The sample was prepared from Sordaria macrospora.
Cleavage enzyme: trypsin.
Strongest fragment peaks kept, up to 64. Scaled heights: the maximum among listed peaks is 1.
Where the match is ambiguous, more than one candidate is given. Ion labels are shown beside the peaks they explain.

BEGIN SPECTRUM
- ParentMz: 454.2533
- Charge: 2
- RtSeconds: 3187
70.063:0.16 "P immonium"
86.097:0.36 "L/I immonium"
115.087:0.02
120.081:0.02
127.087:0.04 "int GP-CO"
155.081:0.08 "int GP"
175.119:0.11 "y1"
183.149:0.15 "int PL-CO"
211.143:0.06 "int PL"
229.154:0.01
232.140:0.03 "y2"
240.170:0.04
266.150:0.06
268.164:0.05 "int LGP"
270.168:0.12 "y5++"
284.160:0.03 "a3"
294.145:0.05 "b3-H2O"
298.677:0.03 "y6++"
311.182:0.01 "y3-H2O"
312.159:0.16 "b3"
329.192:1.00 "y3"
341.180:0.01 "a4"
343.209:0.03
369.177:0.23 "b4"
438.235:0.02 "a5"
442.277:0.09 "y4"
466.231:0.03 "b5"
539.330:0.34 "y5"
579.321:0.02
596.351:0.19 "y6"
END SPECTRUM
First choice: [-17.0265]-QSLGPLPGR [high]
Modifications: cyclisation to pyroglutamate on the N-terminus
Formula: C40H66N12O12
Monoisotopic mass: 906.4923 Da
Error: -0.3 ppm
Cleavages seen: 6 of 8
Source protein: Protein farnesyltransferase subunit beta (SMACR_07927, A0A8S8ZSZ3)
Location: 147-155
Species: Sordaria macrospora
Observed mass: 906.492 Da